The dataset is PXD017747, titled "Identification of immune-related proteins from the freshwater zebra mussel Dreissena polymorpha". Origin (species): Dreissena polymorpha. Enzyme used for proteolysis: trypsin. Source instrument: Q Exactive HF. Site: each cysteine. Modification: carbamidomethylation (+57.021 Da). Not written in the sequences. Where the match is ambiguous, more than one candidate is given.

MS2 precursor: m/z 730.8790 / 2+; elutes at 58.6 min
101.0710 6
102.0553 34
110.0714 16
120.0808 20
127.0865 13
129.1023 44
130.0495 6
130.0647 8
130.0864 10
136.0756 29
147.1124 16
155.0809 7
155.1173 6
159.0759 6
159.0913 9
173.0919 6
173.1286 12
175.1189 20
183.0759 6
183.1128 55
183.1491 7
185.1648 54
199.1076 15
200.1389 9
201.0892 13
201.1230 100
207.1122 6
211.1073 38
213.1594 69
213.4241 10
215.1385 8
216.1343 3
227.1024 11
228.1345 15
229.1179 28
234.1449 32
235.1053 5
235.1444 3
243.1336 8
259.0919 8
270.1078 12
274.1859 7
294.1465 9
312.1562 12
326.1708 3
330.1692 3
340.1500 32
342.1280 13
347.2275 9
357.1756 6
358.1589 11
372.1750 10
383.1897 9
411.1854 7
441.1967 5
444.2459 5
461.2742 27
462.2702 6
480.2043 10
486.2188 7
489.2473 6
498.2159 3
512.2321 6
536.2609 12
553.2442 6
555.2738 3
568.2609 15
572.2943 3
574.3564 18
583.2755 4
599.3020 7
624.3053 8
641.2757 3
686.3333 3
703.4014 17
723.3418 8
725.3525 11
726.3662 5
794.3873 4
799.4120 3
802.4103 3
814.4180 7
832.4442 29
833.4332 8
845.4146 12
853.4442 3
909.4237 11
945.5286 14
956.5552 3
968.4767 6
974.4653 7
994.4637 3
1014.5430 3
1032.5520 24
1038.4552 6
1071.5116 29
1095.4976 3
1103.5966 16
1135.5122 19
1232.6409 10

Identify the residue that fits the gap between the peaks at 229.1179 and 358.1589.
Spacing 129.0410 -> glutamate (E), residue mass 129.0426.

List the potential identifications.
EVEASLEEINISK
Estimated confidence: very strong

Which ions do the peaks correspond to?
201.1230 (a2); 129.1023 (y1-H2O); 211.1073 (b2-H2O); 102.0553 (a1); 340.1500 (b3-H2O); 234.1449 (y2); 832.4442 (y7); 229.1179 (b2); 461.2742 (y4); 1032.5520 (y9); 574.3564 (y5); 703.4014 (y6); 1103.5966 (y10); 147.1124 (y1); 945.5286 (y8); 358.1589 (b3); 1232.6409 (y11); 130.0864 (y1-NH3); 372.1750 (int. LEE); 347.2275 (y3); 486.2188 (int. EEIN); 814.4180 (y7-H2O); 411.1854 (b4-H2O); 357.1756 (int. EIN); 444.2459 (y4-NH3); 498.2159 (b5-H2O); 216.1343 (y2-H2O); 1014.5430 (y9-H2O); 330.1692 (a3)

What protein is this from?
Programmed cell death protein 4 (DPMN_027313, A0A9D4LV15), residues 70 to 82.

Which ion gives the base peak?
m/z: 201.1230 | Ion: a2 | Description: the first 2 residues (EV), charge 1+, minus CO

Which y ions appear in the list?
y1, y2, y3, y4, y5, y6, y7, y8, y9, y10 and y11.